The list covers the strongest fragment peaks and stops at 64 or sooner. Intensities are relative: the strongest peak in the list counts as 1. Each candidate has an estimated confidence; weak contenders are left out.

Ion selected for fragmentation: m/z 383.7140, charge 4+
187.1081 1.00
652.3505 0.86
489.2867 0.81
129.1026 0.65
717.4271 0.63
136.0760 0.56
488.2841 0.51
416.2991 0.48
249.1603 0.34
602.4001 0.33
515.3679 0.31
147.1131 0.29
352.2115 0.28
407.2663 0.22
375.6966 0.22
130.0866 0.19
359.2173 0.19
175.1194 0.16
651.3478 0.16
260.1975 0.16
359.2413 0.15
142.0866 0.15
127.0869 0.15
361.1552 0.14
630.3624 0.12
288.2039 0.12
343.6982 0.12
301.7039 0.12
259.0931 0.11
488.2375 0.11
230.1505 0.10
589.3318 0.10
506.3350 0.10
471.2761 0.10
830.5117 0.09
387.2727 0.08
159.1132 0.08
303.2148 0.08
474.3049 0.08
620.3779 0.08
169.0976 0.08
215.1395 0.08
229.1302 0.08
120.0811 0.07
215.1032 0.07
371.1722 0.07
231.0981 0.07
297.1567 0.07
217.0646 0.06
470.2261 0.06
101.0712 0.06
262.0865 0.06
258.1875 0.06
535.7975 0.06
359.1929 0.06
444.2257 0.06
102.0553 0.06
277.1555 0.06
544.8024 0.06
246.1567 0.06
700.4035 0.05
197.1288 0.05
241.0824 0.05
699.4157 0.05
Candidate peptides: {"DVTKEEIN(+0.98)SVLRK": "confident"}
Molecular formula: C65H114N18O24 | Monoisotopic mass: 1530.8253 Da | Intensity explained: 42% | Bonds covered: 9 of 12
Peak assignments: 102.0553 [imm(E)], 129.1026 [y1-H2O], 130.0866 [y1-NH3], 147.1131 [y1], 187.1081 [a2], 215.1032 [b2], 258.1875 [y4^2], 301.7039 [y5^2], 303.2148 [y2], 359.1929 [internal-TKE], 359.2173 [y6^2], 416.2991 [y3], 471.2761 [y8-H2O^2], 488.2375 [internal-TKEE], 515.3679 [y4], 535.7975 [y9-H2O^2], 544.8024 [y9^2], 602.4001 [y5], 699.4157 [y6-H2O], 700.4035 [y6-NH3], 717.4271 [y6], 830.5117 [y7]

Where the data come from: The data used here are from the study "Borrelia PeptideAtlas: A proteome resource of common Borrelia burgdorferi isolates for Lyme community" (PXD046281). Material from Borreliella burgdorferi was analysed. Experimental condition: run type: fraction series; strain: B31-5A4; extract: total proteome, high pH reversed-phase fractionation; fraction: fraction 9.